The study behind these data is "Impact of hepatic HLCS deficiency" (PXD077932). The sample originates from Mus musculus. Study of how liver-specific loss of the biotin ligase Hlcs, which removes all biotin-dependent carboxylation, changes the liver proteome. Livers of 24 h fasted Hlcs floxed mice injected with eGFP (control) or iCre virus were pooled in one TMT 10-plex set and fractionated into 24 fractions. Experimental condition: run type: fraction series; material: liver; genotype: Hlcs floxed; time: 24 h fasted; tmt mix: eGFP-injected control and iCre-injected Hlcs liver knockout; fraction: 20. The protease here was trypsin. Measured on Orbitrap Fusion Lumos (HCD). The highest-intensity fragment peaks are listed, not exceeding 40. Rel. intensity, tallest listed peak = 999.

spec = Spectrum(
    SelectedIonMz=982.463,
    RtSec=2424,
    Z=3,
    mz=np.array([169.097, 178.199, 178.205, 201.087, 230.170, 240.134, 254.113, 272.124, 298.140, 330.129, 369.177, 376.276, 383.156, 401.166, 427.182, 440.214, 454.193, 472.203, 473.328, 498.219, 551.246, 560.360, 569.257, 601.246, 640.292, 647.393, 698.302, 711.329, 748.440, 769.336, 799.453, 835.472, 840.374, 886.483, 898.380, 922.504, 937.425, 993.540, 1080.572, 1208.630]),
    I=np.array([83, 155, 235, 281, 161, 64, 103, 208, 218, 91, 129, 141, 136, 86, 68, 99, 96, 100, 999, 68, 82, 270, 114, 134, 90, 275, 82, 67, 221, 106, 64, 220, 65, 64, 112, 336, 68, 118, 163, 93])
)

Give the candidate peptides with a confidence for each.
EAAEAEPAEPSSPAAEAEGASASSTSSPK[+229.1629]
Confidence: high

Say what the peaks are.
{"169.097": "internal PA", "201.087": "b2", "230.170": "tag ion", "240.134": "internal PAA", "254.113": "b3-18", "272.124": "b3", "298.140": "internal AEP", "330.129": "internal EAE", "369.177": "internal AEPA", "376.276": "y1", "383.156": "b4-18", "401.166": "b4", "427.182": "internal EAEP", "440.214": "internal PSSPA", "454.193": "b5-18", "472.203": "b5", "473.328": "y2", "560.360": "y3", "569.257": "internal PAEPSS", "601.246": "b6", "647.393": "y4", "698.302": "b7", "748.440": "y5", "769.336": "b8", "835.472": "y6", "898.380": "b9", "922.504": "y7", "993.540": "y8", "1080.572": "y9", "1208.630": "y11"}

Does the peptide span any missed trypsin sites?
Missed sites: 0.

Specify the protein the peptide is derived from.
Myristoylated alanine-rich C-kinase substrate (Marcks, P26645), residues 102 to 130.

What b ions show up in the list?
b2, b3, b4, b5, b6, b7, b8 and b9.